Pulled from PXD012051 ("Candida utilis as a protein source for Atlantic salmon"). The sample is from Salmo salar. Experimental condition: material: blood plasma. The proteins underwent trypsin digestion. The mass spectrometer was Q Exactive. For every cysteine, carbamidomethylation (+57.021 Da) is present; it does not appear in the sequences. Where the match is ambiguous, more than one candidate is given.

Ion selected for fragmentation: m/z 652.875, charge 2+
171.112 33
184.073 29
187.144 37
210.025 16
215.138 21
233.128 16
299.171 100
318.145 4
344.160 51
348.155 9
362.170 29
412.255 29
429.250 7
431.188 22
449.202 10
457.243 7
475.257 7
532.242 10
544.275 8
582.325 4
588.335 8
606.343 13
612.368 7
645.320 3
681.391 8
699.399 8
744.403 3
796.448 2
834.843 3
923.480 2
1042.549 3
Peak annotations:
606.343 y5
171.112 b2 +GI
299.171 b3 +Q
412.255 b4 +I
612.368 b6 +VT
699.399 b7 +S
796.448 b8 +P
588.335 y5-H2O
681.391 b7-H2O
1042.549 b10-H2O
187.144 internal-TI-CO
215.138 internal-TI
344.160 internal-PYT-H2O
348.155 internal-SPY
362.170 internal-PYT
449.202 internal-TSPY
Possible identities:
1. GIQIVTSPYTIL [0.99]
Mods: none
Molecular formula: C61H101N13O18
Intensity explained: 72%
Bond coverage: 6 of 11
Neutral mass: 1303.735 Da
Termini: one end was not made by the enzyme